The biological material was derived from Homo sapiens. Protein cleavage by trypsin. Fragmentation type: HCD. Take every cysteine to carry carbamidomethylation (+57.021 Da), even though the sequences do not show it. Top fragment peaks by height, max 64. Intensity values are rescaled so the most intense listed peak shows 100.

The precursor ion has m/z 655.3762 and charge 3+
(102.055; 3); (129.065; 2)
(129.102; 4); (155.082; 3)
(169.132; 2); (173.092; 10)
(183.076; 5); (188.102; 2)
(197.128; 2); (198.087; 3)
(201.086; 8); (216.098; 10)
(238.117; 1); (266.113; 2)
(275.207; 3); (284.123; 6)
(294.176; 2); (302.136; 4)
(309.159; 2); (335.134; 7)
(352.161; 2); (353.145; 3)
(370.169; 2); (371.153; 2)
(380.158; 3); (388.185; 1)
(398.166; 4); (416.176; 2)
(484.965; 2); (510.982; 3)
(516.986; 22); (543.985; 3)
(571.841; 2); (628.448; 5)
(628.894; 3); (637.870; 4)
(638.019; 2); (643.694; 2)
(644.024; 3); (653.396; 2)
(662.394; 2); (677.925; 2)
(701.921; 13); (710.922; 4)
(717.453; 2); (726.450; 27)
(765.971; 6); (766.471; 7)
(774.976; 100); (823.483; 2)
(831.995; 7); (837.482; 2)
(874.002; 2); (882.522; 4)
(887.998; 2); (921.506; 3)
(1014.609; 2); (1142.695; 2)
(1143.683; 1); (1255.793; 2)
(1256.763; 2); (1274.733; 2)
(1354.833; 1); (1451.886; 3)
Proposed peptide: EATNPPVIQEEKPKKKK
Confidence: secure, 99%
PTMs: none | Precursor error: -1.8 ppm | Intensity explained: 69% | Bond coverage: 8 of 16 | Protein: Protein disulfide-isomerase A3 (PDIA3, P30101) | Neutral mass: 1963.107 Da
Fragment matches: a1 = 102.055 | y1-H2O = 129.102 | internal PV-CO = 169.132 | a2 = 173.092 | b2-H2O = 183.076 | internal TN-CO = 188.102 | internal PV = 197.128 | internal TN-H2O = 198.087 | b2 = 201.086 | internal TN = 216.098 | y2 = 275.207 | b3-H2O = 284.123 | b3 = 302.136 | a4 = 388.185 | b4-H2O = 398.166 | b4 = 416.176 | y9^2+ = 571.841 | y5 = 628.448 | y11^2+ = 677.925 | y12-H2O^2+ = 717.453 | y12^2+ = 726.450 | y13-H2O^2+ = 765.971 | y13-NH3^2+ = 766.471 | y13^2+ = 774.976 | y14-NH3^2+ = 823.483 | y14^2+ = 831.995 | y15-NH3^2+ = 874.002 | y15^2+ = 882.522 | y9 = 1142.695 | y11 = 1354.833 | y12 = 1451.886